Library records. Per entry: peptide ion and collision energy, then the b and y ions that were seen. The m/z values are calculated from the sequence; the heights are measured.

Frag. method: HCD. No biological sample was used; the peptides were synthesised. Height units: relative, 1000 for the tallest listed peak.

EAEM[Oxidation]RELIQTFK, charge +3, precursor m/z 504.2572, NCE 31
(636.372 1000)[y5]  (523.287 956)[y4]  (395.229 637)[y3]  (655.842 521)[y10 2+]  (591.321 511)[y9 2+]  (294.181 467)[y2]  (147.113 456)[y1]  (517.803 451)[y8 2+]  (691.361 201)[y11 2+]  (749.456 197)[y6]
(318.689 91)[y5 2+]  (201.087 67)[b2]  (878.498 57)[y7]  (262.147 54)[y4 2+]  (762.309 16)[b6]  (633.266 15)[b5]

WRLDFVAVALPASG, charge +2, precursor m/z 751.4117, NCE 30
(331.161 1000)[y4]  (1171.662 848)[b10]  (1058.578 539)[b9]  (888.473 226)[b7]  (494.274 197)[b8 2+]  (987.541 161)[b8]  (444.740 119)[b7 2+]  (444.245 104)[y5]  (571.299 75)[b4]  (529.793 63)[b9 2+]
(163.071 63)[y2]  (817.436 61)[b6]  (234.108 60)[y3]

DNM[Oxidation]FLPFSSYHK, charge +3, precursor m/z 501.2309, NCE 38
(377.113 1000)[b3]  (284.172 978)[y2]  (621.299 937)[y5]  (147.113 860)[y1]  (865.420 649)[y7]  (433.214 473)[y7 2+]  (768.367 458)[y6]  (534.267 398)[y4]  (230.077 384)[b2]  (524.181 247)[b4]
(447.235 152)[y3]  (637.265 124)[b5]

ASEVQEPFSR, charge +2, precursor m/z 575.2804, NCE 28
(763.373 1000)[y6]  (506.272 808)[y4]  (635.315 512)[y5]  (862.442 397)[y7]  (288.119 386)[b3]  (387.187 165)[b4]  (159.076 138)[b2]  (991.484 126)[y8]  (644.289 62)[b6]  (431.725 58)[y7 2+]
(515.246 47)[b5]  (262.151 42)[y2]  (382.190 40)[y6 2+]  (496.246 30)[y8 2+]  (175.119 29)[y1]  (539.762 28)[y9 2+]  (409.219 20)[y3]  (1078.516 15)[y9]  (888.410 8)[b8]

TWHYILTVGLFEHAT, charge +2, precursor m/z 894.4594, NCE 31
(425.193 1000)[b3]  (588.257 406)[b4]  (328.162 361)[y3]  (701.341 230)[b5]  (774.378 214)[y7]  (1087.578 200)[y10]  (1363.726 197)[y12]  (1200.662 190)[y11]  (750.896 186)[y13 2+]  (974.494 164)[y9]
(604.273 127)[y5]  (814.425 122)[b6]  (873.446 100)[y8]  (457.204 100)[y4]  (1071.562 75)[b9]  (288.134 57)[b2]  (1460.757 57)[b12]  (1184.646 48)[b10]  (915.472 46)[b7]  (799.412 37)[b13 2+]
(1500.785 33)[y13]  (1014.541 30)[b8]  (717.357 30)[y6]  (834.930 26)[b14 2+]  (1331.715 20)[b11]  (536.285 17)[b9 2+]

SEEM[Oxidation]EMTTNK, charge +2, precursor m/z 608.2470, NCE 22
(500.210 1000)[y8 2+]  (999.412 997)[y8]  (217.082 956)[b2]  (463.251 734)[y4]  (362.203 473)[y3]  (723.334 451)[y6]  (870.370 442)[y7]  (594.292 388)[y5]  (346.124 321)[b3]  (622.202 234)[b5]
(753.243 232)[b6]  (261.156 226)[y2]  (147.113 209)[y1]  (493.160 198)[b4]  (854.291 169)[b7]  (564.731 41)[y9 2+]

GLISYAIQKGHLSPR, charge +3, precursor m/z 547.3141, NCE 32
(678.873 1000)[y12 2+]  (735.415 365)[y13 2+]  (635.357 323)[y11 2+]  (553.825 303)[y10 2+]  (666.368 203)[y6]  (518.307 202)[y9 2+]  (171.113 140)[b2]  (794.463 113)[y7]  (175.119 99)[y1]  (922.522 84)[y8]
(359.204 81)[y3]  (284.197 73)[b3]  (472.288 58)[y4]  (609.347 58)[y5]  (461.764 57)[y8 2+]  (272.172 55)[y2]  (371.229 32)[b4]  (1035.606 23)[y9]  (397.735 22)[y7 2+]  (605.329 22)[b6]
(305.177 13)[y5 2+]  (333.688 11)[y6 2+]

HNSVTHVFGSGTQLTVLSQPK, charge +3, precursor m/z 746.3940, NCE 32
(338.662 1000)[b6 2+]  (244.166 583)[y2]  (388.196 406)[b7 2+]  (775.385 382)[b7]  (772.456 379)[y7]  (676.316 346)[b6]  (539.257 274)[b5]  (572.340 270)[y5]  (252.109 252)[b2]  (676.821 228)[b13 2+]
(459.256 208)[y4]  (885.540 182)[y8]  (1462.790 170)[y14]  (671.409 142)[y6]  (1315.722 140)[y13]  (612.791 126)[b12 2+]  (461.730 109)[b8 2+]  (733.363 107)[b14 2+]  (1013.599 94)[y9]  (490.241 94)[b9 2+]
(783.887 92)[b15 2+]  (922.453 91)[b8]  (1171.668 87)[y11]  (147.113 83)[y1]  (562.268 76)[b11 2+]  (1114.647 65)[y10]  (1258.700 60)[y12]  (438.210 53)[b4]  (533.757 48)[b10 2+]  (372.224 47)[y3]
(833.421 40)[b16 2+]  (1050.558 32)[y20 2+]  (979.474 25)[b9]  (1224.576 19)[b12]  (993.536 19)[y19 2+]  (1561.858 18)[y15]

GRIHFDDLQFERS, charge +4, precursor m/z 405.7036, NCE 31
(421.201 1000)[b7 2+]  (538.262 360)[y4]  (363.688 255)[b6 2+]  (391.194 214)[y3]  (464.273 210)[b4]  (841.395 130)[b7]  (106.050 119)[y1]  (262.151 98)[y2]  (477.743 93)[b8 2+]  (232.640 42)[b4 2+]
(306.174 33)[b5 2+]  (214.130 23)[b2]  (726.368 21)[b6]  (269.635 21)[y4 2+]  (611.341 14)[b5]  (954.479 14)[b8]  (666.321 13)[y5]  (541.773 13)[b9 2+]  (327.214 13)[b3]